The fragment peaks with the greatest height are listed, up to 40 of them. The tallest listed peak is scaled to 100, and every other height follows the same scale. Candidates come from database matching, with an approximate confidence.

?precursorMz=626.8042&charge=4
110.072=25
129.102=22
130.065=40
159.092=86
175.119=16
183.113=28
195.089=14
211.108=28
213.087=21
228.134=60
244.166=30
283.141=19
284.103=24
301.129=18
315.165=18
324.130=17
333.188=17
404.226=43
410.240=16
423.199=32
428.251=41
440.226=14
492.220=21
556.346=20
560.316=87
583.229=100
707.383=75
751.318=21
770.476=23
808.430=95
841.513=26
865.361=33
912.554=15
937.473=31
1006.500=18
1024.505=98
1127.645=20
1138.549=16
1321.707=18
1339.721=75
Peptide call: HGEVC(+57.02)PANWNPDTNAATIKPSPK
Confidence: very strong
Modifications: carbamidomethylation on C5; Monoisotopic mass: 2503.1914 Da; Explained intensity: 49%; Measured neutral mass: 2503.188 Da; Residues the ladder does not order: H1-G2, P6-A7, W9-N10, P11-D12, T13-N14, T17-I18, P20-S21, P22-K23
Interpreted peaks: 110.072 [immonium H], 129.102 [y1-H2O], 159.092 [immonium W], 195.089 [b2], 213.087 [internal PD], 244.166 [y2], 283.141 [internal PAN], 301.129 [internal NW], 324.130 [b3], 410.240 [y4-H2O], 423.199 [b4], 428.251 [y4], 556.346 [y5], 583.229 [b5], 751.318 [b7], 770.476 [y7], 841.513 [y8], 865.361 [b8], 912.554 [y9], 1127.645 [y11], 1321.707 [y13-H2O], 1339.721 [y13]

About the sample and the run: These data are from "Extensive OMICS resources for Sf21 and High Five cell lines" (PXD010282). Organisms in this study: Spodoptera frugiperda and Trichoplusia ni. The sample: strain: Sf21; material: cells; extract: tryptic peptides, high pH reversed-phase prefractionated; method: MaxQuant Andromeda peak list, HCD FTMS. Proteolysis: trypsin. Fragments with a clear isotope pattern were recalculated as singly charged ions.